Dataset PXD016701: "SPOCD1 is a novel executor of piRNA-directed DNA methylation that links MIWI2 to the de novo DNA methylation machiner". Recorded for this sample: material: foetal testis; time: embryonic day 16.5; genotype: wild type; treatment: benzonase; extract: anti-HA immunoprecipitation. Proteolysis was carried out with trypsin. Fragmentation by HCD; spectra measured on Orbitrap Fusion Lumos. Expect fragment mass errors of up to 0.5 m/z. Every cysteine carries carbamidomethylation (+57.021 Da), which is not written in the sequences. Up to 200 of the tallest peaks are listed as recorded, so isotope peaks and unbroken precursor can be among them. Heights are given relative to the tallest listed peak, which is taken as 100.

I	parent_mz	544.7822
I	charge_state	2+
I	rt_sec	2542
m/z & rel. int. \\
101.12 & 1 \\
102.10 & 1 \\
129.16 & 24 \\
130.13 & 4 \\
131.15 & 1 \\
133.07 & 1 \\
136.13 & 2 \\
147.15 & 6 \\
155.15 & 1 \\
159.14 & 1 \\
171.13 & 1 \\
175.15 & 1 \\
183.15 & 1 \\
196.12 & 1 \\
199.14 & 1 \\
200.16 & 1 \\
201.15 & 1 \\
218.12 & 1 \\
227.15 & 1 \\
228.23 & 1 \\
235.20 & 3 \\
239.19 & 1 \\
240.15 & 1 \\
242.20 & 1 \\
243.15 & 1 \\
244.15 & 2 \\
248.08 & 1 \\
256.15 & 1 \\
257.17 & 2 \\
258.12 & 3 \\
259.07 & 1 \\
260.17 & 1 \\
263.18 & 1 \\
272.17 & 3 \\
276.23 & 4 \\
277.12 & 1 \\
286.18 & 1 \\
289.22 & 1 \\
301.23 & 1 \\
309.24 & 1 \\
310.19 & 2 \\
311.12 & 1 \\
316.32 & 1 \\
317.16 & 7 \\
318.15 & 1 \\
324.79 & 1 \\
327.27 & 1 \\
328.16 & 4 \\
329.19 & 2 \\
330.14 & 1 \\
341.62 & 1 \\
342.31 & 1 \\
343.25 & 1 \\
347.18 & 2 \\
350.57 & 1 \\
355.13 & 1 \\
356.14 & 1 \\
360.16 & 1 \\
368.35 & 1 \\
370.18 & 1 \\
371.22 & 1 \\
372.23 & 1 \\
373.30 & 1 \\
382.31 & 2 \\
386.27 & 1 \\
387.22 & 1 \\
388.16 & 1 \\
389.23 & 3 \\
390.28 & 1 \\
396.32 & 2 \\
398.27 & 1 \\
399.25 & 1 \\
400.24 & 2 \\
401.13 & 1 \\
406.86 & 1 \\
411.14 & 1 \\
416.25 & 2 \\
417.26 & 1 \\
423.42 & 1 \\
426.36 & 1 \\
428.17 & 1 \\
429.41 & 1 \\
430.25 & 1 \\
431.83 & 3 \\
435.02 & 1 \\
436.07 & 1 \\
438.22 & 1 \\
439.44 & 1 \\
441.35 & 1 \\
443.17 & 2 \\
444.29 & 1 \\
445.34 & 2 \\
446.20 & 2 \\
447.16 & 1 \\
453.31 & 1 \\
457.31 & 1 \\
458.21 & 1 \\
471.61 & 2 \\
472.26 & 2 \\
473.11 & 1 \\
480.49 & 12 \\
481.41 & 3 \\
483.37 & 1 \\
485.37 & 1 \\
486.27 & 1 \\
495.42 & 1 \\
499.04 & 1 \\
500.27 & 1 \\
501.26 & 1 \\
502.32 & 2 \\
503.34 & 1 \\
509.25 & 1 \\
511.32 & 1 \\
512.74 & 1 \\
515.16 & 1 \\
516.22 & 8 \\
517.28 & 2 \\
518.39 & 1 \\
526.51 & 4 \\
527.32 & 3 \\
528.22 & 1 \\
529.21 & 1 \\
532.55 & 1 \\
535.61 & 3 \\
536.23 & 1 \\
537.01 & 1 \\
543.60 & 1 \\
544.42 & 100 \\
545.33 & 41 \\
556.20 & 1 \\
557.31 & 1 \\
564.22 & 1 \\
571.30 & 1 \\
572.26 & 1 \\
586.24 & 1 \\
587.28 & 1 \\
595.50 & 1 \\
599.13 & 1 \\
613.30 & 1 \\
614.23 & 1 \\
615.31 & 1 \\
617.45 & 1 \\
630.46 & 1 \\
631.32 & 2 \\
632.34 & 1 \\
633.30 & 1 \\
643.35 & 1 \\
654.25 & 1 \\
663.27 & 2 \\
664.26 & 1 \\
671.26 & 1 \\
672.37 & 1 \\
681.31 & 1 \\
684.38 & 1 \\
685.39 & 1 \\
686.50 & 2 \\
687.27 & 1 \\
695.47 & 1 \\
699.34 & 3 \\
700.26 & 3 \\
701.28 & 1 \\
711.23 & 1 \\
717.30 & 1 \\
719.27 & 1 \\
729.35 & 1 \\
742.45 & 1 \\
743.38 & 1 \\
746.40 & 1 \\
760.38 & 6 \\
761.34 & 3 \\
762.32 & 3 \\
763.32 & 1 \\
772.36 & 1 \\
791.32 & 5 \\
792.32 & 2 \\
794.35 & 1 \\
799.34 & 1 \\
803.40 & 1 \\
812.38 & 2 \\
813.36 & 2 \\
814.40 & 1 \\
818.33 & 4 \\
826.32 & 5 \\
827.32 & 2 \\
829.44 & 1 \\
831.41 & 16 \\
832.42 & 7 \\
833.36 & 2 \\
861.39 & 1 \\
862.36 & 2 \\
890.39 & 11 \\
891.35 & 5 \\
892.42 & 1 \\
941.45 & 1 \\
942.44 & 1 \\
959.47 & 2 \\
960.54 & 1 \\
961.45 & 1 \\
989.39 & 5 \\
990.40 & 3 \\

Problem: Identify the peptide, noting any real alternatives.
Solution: EQKDAQLEK
Confidence: secure, 98%
Not ruled out: nothing close

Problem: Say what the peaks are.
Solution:
| m/z | ion |
|---|---|
| 129.16 | y1-H2O+ |
| 147.15 | y1+ |
| 258.12 | b2+ |
| 276.23 | y2+ |
| 386.27 | b3+ |
| 389.23 | y3+ |
| 390.28 | y3+ M+1 |
| 480.49 | y8++ |
| 501.26 | b4+ |
| 535.61 | p-H2O++ |
| 700.26 | b6+ |
| 701.28 | b6+ M+1 |
| 813.36 | b7+ |
| 814.40 | b7+ M+1 |
| 831.41 | y7+ |
| 832.42 | y7+ M+1 |